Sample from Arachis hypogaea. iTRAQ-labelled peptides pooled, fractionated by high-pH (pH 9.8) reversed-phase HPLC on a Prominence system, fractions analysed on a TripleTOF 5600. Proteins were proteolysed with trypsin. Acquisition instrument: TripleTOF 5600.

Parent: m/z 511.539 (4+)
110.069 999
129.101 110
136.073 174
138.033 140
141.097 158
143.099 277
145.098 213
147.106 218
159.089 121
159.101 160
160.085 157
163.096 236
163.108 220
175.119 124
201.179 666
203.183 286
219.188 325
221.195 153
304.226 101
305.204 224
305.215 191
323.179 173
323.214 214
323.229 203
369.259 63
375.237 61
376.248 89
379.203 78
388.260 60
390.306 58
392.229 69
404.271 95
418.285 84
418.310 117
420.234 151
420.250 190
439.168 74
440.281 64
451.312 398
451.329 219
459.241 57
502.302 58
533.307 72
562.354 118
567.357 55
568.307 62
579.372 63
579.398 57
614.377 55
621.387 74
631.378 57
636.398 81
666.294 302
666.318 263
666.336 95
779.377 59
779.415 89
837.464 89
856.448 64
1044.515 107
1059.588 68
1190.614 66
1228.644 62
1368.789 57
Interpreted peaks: immonium H 110.069; y1+ 451.312; b3+ 666.318; b1+ 420.234; y2-NH3+ 562.354; b6+ 1044.515; internal IHQ 379.203; y2+ 579.372; b8+ 1228.644; b4+ 779.377
Suggested sequence: [iTRAQ8plex]-DMDIHQIAVHQK[iTRAQ8plex] (confidence 99%)
PTMs: an iTRAQ 8-plex tag on the N-terminus and an iTRAQ 8-plex tag on K12 | Formula: C75[13C]14H147N25[15N]2O25S | Monoisotopic mass: 2042.1193 Da | Share of listed intensity explained: 23% | Cleavages seen: 7 of 11 | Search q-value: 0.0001 | Order not shown by the fragments: M2-D3, H5-Q6, I7-A8, V9-H10